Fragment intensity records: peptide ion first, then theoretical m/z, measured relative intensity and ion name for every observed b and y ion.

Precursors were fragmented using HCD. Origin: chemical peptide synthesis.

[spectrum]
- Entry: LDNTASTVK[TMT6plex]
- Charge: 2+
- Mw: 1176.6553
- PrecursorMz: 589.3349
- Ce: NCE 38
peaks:
229.118 16 b2 / 343.161 10 b3 / 376.276 59 y1
444.209 6 b4 / 475.344 39 y2 / 515.246 2 b5
576.392 40 y3 / 663.424 100 y4 / 734.461 47 y5
835.509 11 y6 / 949.552 4 y7

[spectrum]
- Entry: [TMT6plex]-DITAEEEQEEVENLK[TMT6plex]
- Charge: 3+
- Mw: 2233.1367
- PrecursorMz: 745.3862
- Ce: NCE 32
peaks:
345.197 5 b1 / 376.276 100 y1 / 458.281 7 b2
489.360 28 y2 / 559.329 18 b3 / 603.403 42 y3
630.366 34 b4 / 732.445 63 y4 / 759.409 59 b5
831.514 31 y5 / 888.451 53 b6 / 960.556 11 y6
1017.494 47 b7 / 1089.599 8 y7 / 1145.552 19 b8
1274.595 10 b9 / 1403.638 11 b10

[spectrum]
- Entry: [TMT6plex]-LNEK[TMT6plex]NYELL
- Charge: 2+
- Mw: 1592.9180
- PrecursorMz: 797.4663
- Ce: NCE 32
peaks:
245.186 2 y2 / 343.254 12 b1 / 457.297 4 b2
472.302 6 b4(2+) / 529.324 13 b5(2+) / 586.340 7 b3
610.856 19 b6(2+) / 675.377 100 b7(2+) / 731.919 51 b8(2+)
1008.593 4 y6 / 1057.641 1 b5 / 1137.635 1 y7
1251.678 5 y8

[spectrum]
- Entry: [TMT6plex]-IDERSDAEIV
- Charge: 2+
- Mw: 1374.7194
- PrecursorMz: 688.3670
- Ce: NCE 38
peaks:
118.086 6 y1 / 231.170 11 y2 / 343.254 10 b1
415.732 3 b5(2+) / 458.281 53 b2 / 473.246 74 b6(2+)
508.764 13 b7(2+) / 573.285 100 b8(2+) / 587.324 10 b3
629.827 21 b9(2+) / 789.410 8 y7 / 918.453 37 y8
945.484 2 b6 / 1033.480 8 y9 / 1145.564 9 b8